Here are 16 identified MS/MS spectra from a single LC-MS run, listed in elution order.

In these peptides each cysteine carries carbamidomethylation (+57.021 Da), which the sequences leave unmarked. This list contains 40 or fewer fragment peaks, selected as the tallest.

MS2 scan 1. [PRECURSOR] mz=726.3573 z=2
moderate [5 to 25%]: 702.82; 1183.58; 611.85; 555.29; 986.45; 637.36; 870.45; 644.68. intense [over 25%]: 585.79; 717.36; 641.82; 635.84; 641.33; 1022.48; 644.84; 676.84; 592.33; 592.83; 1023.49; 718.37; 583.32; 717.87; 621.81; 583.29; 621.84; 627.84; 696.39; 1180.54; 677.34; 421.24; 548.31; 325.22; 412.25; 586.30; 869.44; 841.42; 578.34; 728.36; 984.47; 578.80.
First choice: VATASPARDDKASY (0.99)
Theoretical neutral mass: 1450.7052 Da
Assignments: 583.32 -> y5; 1022.48 -> y9; 555.29 -> y10 2+; 1180.54 -> y11; 641.33 -> y12 2+; 676.84 -> y13 2+; 869.44 -> b9; 984.47 -> b10; 1183.58 -> b12; 325.22 -> b4-H2O; 412.25 -> b5-H2O; 841.42 -> a9; 717.36 -> prec-H2O 2+; 1023.49 -> y9 iso1

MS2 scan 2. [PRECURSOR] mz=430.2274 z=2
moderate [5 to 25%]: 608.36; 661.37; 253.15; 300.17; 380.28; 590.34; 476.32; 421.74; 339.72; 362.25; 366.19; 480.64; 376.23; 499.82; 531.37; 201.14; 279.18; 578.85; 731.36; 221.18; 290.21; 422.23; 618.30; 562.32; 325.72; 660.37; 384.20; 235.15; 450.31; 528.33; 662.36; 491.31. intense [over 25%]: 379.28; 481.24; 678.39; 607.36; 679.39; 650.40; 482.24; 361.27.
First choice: KIHPMAY (0.99)
Theoretical neutral mass: 858.4422 Da
Assignments: 253.15 -> y2; 384.20 -> y3; 481.24 -> y4; 618.30 -> y5; 731.36 -> y6; 379.28 -> b3; 476.32 -> b4; 607.36 -> b5; 678.39 -> b6; 235.15 -> y2-H2O; 361.27 -> b3-H2O; 590.34 -> b5-NH3; 660.37 -> b6-H2O; 661.37 -> b6-NH3; 366.19 -> y3-H2O or y6 2+; 380.28 -> b3 iso1; 482.24 -> y4 iso1; 608.36 -> b5 iso1; 662.36 -> b6-NH3 iso1; 679.39 -> b6 iso1

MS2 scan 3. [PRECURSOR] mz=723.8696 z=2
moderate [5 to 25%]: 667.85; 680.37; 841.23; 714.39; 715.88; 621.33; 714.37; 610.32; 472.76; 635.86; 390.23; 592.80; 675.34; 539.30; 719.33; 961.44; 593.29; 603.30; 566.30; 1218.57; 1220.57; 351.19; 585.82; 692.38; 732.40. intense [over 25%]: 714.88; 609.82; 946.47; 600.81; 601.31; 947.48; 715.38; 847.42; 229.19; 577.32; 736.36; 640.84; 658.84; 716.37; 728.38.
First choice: SSQERMKVQGSPL (0.99)
Theoretical neutral mass: 1445.7297 Da
Assignments: 229.19 -> y2; 728.38 -> y7; 680.37 -> y12 2+; 719.33 -> b6; 847.42 -> b7; 946.47 -> b8; 566.30 -> b10 2+; 1218.57 -> b11; 609.82 -> b11 2+; 714.88 -> prec-H2O 2+; 947.48 -> b8 iso1

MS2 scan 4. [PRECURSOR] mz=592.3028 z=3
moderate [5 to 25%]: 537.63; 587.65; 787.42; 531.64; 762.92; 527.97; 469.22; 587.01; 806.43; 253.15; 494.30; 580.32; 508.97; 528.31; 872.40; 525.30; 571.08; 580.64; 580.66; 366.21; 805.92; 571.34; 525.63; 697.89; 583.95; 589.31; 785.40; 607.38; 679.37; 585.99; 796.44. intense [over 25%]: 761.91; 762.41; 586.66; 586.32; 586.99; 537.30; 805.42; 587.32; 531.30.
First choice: DHIKLPQASKSTSESF (0.99)
Theoretical neutral mass: 1773.8897 Da
Assignments: 469.22 -> y4; 785.40 -> y7; 872.40 -> y8; 366.21 -> b3; 494.30 -> b4; 607.38 -> b5; 805.42 -> b15 2+; 537.30 -> b15 3+; 796.44 -> b15-H2O 2+; 253.15 -> y2 or b2; 761.91 -> y14 2+ or b14 2+; 586.66 -> prec-H2O 3+

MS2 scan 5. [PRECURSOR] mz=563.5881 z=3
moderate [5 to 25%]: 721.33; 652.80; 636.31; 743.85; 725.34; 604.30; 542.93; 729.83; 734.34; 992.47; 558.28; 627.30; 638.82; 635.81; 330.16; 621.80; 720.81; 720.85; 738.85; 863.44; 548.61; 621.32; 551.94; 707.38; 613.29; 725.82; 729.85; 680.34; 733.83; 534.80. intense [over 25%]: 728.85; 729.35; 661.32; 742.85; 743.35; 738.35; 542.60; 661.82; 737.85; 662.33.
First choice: DVDYEKNAKGSNYW (0.90)
Theoretical neutral mass: 1687.7478 Da
Assignments: 680.34 -> y11 2+; 737.85 -> y12 2+; 330.16 -> b3; 661.32 -> b12 2+; 742.85 -> b13 2+; 551.94 -> b10-H2O 2+; 733.83 -> b13-H2O 2+; 604.30 -> b11 2+ or b5-H2O

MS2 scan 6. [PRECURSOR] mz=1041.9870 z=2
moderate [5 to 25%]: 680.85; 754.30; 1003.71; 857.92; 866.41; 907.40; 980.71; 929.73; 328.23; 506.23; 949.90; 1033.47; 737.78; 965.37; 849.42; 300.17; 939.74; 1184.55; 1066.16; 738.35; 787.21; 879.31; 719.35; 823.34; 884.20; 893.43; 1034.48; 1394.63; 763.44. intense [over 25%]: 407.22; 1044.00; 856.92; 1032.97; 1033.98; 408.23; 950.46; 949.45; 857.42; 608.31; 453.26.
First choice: GQGGAGPVGGQGPRGMGPGTPAGY (0.90)
Theoretical neutral mass: 2081.9701 Da
Assignments: 407.22 -> y4; 719.35 -> y8; 907.40 -> y10; 856.92 -> y19 2+; 949.45 -> y22 2+; 300.17 -> b4; 738.35 -> b10; 866.41 -> b11; 849.42 -> b11-NH3; 1032.97 -> prec-H2O 2+; 408.23 -> y4 iso1

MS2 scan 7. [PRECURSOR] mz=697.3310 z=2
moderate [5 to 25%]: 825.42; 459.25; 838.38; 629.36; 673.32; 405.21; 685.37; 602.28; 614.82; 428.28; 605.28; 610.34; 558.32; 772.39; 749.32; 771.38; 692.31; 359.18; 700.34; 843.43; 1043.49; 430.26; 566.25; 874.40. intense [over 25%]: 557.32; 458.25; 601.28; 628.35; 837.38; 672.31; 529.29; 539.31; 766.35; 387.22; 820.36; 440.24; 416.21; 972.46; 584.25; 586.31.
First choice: VAESAVAGSAEANAF (0.99)
Theoretical neutral mass: 1392.6521 Da
Assignments: 766.35 -> y8; 837.38 -> y9; 387.22 -> b4; 458.25 -> b5; 557.32 -> b6; 628.35 -> b7; 685.37 -> b8; 772.39 -> b9; 843.43 -> b10; 972.46 -> b11; 1043.49 -> b12; 405.21 -> y4-NH3; 605.28 -> y6-NH3; 692.31 -> y7-NH3; 749.32 -> y8-NH3; 820.36 -> y9-NH3; 440.24 -> b5-H2O; 539.31 -> b6-H2O; 610.34 -> b7-H2O; 825.42 -> b10-H2O; 359.18 -> a4; 430.26 -> a5; 529.29 -> a6; 459.25 -> b5 iso1; 558.32 -> b6 iso1; 629.36 -> b7 iso1; 838.38 -> y9 iso1

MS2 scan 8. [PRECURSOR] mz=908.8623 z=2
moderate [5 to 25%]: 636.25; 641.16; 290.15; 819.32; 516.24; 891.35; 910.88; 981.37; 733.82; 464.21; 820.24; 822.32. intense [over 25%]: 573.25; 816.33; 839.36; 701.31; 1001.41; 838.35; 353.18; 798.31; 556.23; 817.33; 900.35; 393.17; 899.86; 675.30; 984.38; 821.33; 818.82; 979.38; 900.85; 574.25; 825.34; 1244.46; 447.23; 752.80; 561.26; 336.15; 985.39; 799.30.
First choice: NQGFNNYYDQGYGNY (0.99)
Theoretical neutral mass: 1815.7125 Da
Assignments: 353.18 -> y3; 516.24 -> y4; 573.25 -> y5; 701.31 -> y6; 816.33 -> y7; 979.38 -> y8; 447.23 -> b4; 561.26 -> b5; 675.30 -> b6; 838.35 -> b7; 1001.41 -> b8; 1244.46 -> b10; 336.15 -> y3-NH3; 556.23 -> y5-NH3; 821.33 -> b7-NH3; 984.38 -> b8-NH3; 900.35 -> prec-H2O 2+; 574.25 -> y5 iso1; 817.33 -> y7 iso1; 822.32 -> b7-NH3 iso1; 985.39 -> b8-NH3 iso1

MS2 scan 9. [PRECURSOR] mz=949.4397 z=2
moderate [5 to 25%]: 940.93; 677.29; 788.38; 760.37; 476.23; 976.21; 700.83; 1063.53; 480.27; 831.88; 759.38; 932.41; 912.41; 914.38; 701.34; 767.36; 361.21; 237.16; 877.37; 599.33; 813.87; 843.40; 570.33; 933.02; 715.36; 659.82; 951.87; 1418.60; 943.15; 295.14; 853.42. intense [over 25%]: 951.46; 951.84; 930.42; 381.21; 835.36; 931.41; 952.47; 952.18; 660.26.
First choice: GTETSNSGTLPQSSAVGSAF (0.90)
Theoretical neutral mass: 1896.8701 Da
Assignments: 237.16 -> y2; 381.21 -> y4; 480.27 -> y5; 853.42 -> y9; 1063.53 -> y11; 476.23 -> b5; 677.29 -> b7; 835.36 -> b9; 1418.60 -> b15; 660.26 -> b7-NH3; 930.42 -> b10-H2O; 361.21 -> a4; 931.41 -> b10-H2O iso1

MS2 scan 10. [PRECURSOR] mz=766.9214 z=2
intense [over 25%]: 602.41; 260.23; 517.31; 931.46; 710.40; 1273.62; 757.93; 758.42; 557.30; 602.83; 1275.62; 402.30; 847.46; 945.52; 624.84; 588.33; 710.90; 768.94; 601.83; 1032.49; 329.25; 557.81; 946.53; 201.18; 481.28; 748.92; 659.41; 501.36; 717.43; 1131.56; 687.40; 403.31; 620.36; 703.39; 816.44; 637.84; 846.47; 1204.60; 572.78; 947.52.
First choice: KSLGMAVEDTVAAKL (0.99)
Theoretical neutral mass: 1531.8280 Da
Assignments: 260.23 -> y2; 402.30 -> y4; 501.36 -> y5; 602.41 -> y6; 717.43 -> y7; 846.47 -> y8; 945.52 -> y9; 1204.60 -> y12; 602.83 -> y12 2+; 659.41 -> y13 2+; 329.25 -> b3; 517.31 -> b5; 588.33 -> b6; 687.40 -> b7; 816.44 -> b8; 931.46 -> b9; 1032.49 -> b10; 1131.56 -> b11; 601.83 -> b12 2+; 1273.62 -> b13; 757.93 -> prec-H2O 2+

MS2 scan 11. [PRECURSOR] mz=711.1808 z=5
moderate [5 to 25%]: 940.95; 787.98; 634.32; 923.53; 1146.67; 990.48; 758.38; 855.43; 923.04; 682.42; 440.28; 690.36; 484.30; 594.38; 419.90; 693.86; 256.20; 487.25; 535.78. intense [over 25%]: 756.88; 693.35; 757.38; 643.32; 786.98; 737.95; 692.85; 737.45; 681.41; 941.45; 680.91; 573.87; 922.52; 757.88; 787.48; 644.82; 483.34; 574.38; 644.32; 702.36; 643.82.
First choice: GNRDYIDHVSQVQPVDGVVLVDPDLVKGKKVY (0.90)
Theoretical neutral mass: 3550.8784 Da
Assignments: 594.38 -> y5; 1146.67 -> y10; 573.87 -> y10 2+; 737.45 -> y13 2+; 786.98 -> y14 2+; 922.52 -> y17 2+; 535.78 -> b9 2+; 643.32 -> b11 2+; 692.85 -> b12 2+; 940.95 -> b17 2+; 990.48 -> b18 2+; 702.36 -> b6-NH3; 680.91 -> y19 3+ or y12 2+; 756.88 -> b13 2+ or y21 3+

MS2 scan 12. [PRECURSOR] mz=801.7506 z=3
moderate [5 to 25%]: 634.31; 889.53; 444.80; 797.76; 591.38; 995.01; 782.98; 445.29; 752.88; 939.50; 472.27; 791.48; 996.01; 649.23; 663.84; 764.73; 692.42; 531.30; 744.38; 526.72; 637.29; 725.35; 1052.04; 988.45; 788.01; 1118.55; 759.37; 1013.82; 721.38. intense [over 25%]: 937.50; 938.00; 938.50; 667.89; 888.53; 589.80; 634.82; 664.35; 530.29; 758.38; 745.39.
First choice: LGMLDPAEKDEKGMPVTARVVF (0.90)
Theoretical neutral mass: 2402.2338 Da
Assignments: 591.38 -> y5; 692.42 -> y6; 791.48 -> y7; 888.53 -> y8; 444.80 -> y8 2+; 725.35 -> y13 2+; 937.50 -> y17 2+; 995.01 -> y18 2+; 1052.04 -> y19 2+; 745.39 -> y20 3+; 530.29 -> b5; 664.35 -> b12 2+; 758.38 -> b14 2+; 531.30 -> b5 iso1; 889.53 -> y8 iso1

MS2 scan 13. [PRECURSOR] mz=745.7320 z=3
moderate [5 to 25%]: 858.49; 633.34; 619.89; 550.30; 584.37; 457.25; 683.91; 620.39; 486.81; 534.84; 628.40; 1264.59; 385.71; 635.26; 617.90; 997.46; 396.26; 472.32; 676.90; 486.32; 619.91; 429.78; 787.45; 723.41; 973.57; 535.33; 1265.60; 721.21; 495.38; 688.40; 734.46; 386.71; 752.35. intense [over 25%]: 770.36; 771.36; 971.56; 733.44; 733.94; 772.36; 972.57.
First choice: YLRAPSVALPVAQVPTDPGHF (0.99)
Theoretical neutral mass: 2234.1848 Da
Assignments: 457.25 -> y4; 770.36 -> y7; 385.71 -> y7 2+; 997.46 -> y9; 1264.59 -> y12; 688.40 -> b6; 787.45 -> b7; 858.49 -> b8; 429.78 -> b8 2+; 971.56 -> b9; 619.89 -> b12 2+; 683.91 -> b13 2+; 733.44 -> b14 2+; 752.35 -> y7-H2O; 486.32 -> b4-H2O or b9 2+; 534.84 -> b10 2+ or y10 2+; 584.37 -> b11 2+ or y11 2+; 771.36 -> y7 iso1; 972.57 -> b9 iso1; 1265.60 -> y12 iso1

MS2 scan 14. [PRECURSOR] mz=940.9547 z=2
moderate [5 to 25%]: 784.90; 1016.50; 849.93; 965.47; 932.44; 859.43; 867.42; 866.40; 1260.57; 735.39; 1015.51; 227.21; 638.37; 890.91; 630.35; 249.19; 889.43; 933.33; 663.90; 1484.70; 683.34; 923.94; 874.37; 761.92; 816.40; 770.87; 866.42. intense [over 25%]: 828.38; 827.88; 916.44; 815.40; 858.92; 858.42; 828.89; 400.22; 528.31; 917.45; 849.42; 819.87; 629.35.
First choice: ILYGSSNMVTGETKSFF (0.99)
Theoretical neutral mass: 1879.9026 Da
Assignments: 400.22 -> y3; 528.31 -> y4; 629.35 -> y5; 815.40 -> y7; 916.44 -> y8; 1015.51 -> y9; 1260.57 -> y11; 827.88 -> y15 2+; 227.21 -> b2; 735.39 -> b7; 866.40 -> b8; 965.47 -> b9; 784.90 -> b15 2+; 858.42 -> b16 2+; 849.42 -> b8-NH3; 630.35 -> y5 iso1; 816.40 -> y7 iso1; 917.45 -> y8 iso1

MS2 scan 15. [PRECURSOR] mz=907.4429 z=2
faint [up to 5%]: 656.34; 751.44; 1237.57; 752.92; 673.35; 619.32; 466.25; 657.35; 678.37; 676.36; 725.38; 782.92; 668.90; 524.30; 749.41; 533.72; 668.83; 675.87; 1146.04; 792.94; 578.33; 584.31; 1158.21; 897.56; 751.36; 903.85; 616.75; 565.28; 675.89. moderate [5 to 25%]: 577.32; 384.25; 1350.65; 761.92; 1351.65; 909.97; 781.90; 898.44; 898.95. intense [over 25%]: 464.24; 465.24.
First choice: AGLAASMAGEHIQLPGGSF (0.90)
Theoretical neutral mass: 1812.8829 Da
Assignments: 464.24 -> y5; 577.32 -> y6; 751.44 -> y15 2+; 384.25 -> b5; 673.35 -> b8; 1237.57 -> b13; 1350.65 -> b14; 584.31 -> b7-H2O; 656.34 -> b8-NH3; 898.44 -> prec-H2O 2+; 465.24 -> y5 iso1; 578.33 -> y6 iso1; 1351.65 -> b14 iso1

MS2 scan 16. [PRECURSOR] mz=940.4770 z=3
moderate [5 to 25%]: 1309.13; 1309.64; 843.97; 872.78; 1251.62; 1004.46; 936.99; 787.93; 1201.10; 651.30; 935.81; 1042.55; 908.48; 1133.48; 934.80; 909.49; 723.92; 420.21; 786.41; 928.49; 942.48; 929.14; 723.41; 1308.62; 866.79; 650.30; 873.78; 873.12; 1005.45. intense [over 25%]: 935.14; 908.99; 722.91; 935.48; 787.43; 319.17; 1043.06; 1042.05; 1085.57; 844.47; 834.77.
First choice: NRFQIATVTEKGVEIEGPLSTETNW (0.90)
Theoretical neutral mass: 2818.4137 Da
Assignments: 319.17 -> y2; 420.21 -> y3; 650.30 -> y5; 1004.46 -> y9; 1133.48 -> y10; 722.91 -> b13 2+; 787.43 -> b14 2+; 843.97 -> b15 2+; 908.48 -> b16 2+; 1042.05 -> b19 2+; 1085.57 -> b20 2+; 1201.10 -> b22 2+; 1251.62 -> b23 2+; 1308.62 -> b24 2+; 872.78 -> b24 3+; 834.77 -> b23 3+ or b15-H2O 2+; 934.80 -> prec-H2O 3+; 1005.45 -> y9 iso1

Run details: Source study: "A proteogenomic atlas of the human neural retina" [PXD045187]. Sample organism: Homo sapiens. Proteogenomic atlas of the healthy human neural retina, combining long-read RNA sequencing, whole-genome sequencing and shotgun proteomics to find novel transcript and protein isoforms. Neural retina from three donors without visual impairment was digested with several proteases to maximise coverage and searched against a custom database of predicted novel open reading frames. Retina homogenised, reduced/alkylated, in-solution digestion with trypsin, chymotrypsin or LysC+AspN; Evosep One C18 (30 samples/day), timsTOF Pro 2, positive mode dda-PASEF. The sample: material: neural retina; clinical group: healthy (no visual impairment). Proteolysis: chymotrypsin. Spectrometer: timsTOF Pro 2. Fragment masses are of low resolution, good to about 0.5 m/z.